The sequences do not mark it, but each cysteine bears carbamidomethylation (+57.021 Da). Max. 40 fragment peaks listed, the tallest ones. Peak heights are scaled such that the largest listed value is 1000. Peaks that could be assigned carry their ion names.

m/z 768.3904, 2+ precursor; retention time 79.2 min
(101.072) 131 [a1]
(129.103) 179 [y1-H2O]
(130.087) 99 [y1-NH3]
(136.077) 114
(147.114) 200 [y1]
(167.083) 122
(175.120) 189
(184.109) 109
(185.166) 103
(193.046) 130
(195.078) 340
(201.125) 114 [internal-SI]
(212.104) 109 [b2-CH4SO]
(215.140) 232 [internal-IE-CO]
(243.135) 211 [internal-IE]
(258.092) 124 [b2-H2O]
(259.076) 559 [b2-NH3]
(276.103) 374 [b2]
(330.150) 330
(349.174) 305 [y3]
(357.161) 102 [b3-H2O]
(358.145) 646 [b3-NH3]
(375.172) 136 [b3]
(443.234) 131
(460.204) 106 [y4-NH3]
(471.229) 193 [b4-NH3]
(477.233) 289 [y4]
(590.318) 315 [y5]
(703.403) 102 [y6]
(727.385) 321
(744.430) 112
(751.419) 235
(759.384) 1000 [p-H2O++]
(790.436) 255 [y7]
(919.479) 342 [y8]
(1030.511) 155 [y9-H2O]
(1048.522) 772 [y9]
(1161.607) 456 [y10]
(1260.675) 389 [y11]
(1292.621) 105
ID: QM[Oxidation]VIEESILQSDK, very high
PTMs: oxidation on M2
Intensity explained: 77%
Bonds covered: 10 of 12
From protein: Guanylate-binding protein 6 (GBP6, Q6ZN66)
Residues: 467-479
Protein's organism: Homo sapiens
Neutral mass: 1534.766 Da
Stretches of unproven order: Q1-M2, S11-D12

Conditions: Sampled organism(s): Homo sapiens. Sample conditions: material: saliva; clinical group: healthy; fraction: 2. Tandem mass spectra were obtained by HCD.